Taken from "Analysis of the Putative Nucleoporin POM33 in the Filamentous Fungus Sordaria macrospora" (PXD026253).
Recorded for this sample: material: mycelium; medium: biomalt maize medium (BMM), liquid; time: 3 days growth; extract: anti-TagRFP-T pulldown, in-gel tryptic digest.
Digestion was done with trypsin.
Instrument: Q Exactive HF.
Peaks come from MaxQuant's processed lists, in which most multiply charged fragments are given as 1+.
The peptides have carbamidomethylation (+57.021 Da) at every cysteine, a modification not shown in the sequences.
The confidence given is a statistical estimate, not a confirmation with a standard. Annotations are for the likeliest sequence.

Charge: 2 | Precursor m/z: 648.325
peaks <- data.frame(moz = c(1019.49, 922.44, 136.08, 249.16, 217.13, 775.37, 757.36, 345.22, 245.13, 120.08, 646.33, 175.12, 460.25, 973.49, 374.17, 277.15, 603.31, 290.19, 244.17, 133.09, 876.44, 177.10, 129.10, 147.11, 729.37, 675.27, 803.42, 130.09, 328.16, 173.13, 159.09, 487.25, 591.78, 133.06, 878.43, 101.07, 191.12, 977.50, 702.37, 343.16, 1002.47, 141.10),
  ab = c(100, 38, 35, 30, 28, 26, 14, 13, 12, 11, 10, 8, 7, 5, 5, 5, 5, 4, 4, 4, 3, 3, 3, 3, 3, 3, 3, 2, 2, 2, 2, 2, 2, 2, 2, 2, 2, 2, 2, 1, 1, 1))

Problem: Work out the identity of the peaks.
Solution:
| m/z | ion |
|---|---|
| 175.12 | y1 |
| 345.22 | y3 |
| 460.25 | y4 |
| 646.33 | y5 |
| 775.37 | y6 |
| 922.44 | y7 |
| 1019.49 | y8 |
| 591.78 | y9²⁺ |
| 277.15 | b2 |
| 757.36 | y6-H2O |
| 1002.47 | y8-NH3 |
| 249.16 | a2 |
| 217.13 | internal PF-CO |
| 245.13 | internal PF |
| 374.17 | internal PFT[Formyl] |
| 675.27 | internal PFT[Formyl]WD |
| 120.08 | imm. F |
| 136.08 | imm. Y |
| 159.09 | imm. W |

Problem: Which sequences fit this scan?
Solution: LYPFT[Formyl]WDAVR (confidence 90%)

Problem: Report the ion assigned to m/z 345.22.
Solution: mz=345.22; ion=y3; description=the last 3 residues (AVR), charge 1+